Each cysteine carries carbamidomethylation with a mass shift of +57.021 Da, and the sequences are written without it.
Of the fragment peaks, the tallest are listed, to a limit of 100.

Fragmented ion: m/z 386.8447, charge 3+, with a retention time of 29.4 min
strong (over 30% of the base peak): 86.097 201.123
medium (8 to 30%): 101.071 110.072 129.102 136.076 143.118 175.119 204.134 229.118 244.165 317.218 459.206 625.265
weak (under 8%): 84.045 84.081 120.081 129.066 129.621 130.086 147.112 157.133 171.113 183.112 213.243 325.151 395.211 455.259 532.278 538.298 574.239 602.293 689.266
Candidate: GAIDIDDHM[Oxidation]R
Confidence: almost certain
Modified residues: oxidation on M9
Monoisotopic mass: 1157.5135 Da
Error: -1.1 ppm
Explained intensity: 58%
Bonds covered: 4 of 9
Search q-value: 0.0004
Measured neutral mass: 1157.512 Da
Labelled peaks: 86.10 [imm(L/I)], 201.12 [internal ID-28], 101.07 [a2], 625.27 [y5-64], 110.07 [imm(H)], 229.12 [internal ID], 175.12 [y1], 129.07 [b2], 689.27 [y5], 395.21 [y3-64], 574.24 [y4]

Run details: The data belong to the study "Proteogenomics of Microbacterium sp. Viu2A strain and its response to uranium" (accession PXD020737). The sample was taken from Microbacterium sp. Proteins separated briefly by SDS-PAGE, excised as polyacrylamide bands, trypsin-digested; peptides analysed by nanoLC-MS/MS on a Q Exactive HF with a 180-min gradient. The sample: strain: Viu2A. The digestion used trypsin. Acquisition was done on Q Exactive HF.